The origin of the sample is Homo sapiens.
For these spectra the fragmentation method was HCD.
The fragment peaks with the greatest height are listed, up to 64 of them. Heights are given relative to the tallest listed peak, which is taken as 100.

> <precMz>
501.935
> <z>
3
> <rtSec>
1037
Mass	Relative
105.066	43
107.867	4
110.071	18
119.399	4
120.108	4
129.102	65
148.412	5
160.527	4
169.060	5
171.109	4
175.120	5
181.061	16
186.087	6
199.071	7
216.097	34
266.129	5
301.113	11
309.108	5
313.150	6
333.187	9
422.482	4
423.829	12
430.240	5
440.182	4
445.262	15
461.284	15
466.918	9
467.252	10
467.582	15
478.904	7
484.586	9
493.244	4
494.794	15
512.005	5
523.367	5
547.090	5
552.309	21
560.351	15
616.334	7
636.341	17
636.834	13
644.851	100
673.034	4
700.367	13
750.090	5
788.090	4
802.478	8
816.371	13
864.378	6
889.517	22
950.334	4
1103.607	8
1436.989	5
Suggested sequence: SQGQDVSNKVKASR
ID confidence: almost certain, 99%
Modified residues: none | Theoretical neutral mass: 1502.7801 Da | Species: Homo sapiens | Precursor neutral mass: 1502.783 Da | Order not fixed by the main ion series: S1-Q2, N8-K9, A12-S13
Ion assignments: 644.851 -> y_12²⁺, 216.097 -> b_2, 889.517 -> y_8, 552.309 -> y_10²⁺, 636.341 -> y_12-NH3²⁺, 494.794 -> y_9²⁺, 461.284 -> y_4, 445.262 -> y_8²⁺, 560.351 -> y_5, 700.367 -> y_13-NH3²⁺, 301.113 -> int. GQD, 333.187 -> y_3, 802.478 -> y_7, 1103.607 -> y_10, 199.071 -> b_2-NH3, 616.334 -> y_11²⁺, 186.087 -> int. QG, 175.120 -> y_1